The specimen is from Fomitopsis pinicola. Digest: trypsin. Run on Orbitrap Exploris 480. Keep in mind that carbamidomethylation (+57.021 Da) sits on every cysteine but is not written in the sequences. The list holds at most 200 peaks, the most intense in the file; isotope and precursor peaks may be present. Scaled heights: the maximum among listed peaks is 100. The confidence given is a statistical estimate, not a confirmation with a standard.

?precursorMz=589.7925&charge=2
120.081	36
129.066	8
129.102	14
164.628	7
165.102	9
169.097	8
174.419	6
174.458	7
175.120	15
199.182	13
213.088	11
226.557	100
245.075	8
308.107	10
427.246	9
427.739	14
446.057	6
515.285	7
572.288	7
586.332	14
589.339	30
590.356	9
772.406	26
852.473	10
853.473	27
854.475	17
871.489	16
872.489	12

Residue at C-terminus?
It is arginine (R).

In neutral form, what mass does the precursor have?
The value is 1177.570 Da, the product of (m/z − 1.00728) and 2.

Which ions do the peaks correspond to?
y1 = 175.120, y5 = 515.285, y6 = 586.332, y7 = 772.406, y8 = 871.489, b2 = 308.107, y8-H2O = 853.473, y8-H2O++ = 427.246, internal AP = 169.097, imm. F = 120.081, y8-H2O M+1 = 854.475, y8 M+1 = 872.489

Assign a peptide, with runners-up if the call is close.
FCVWAATAPR
Confidence: 0.99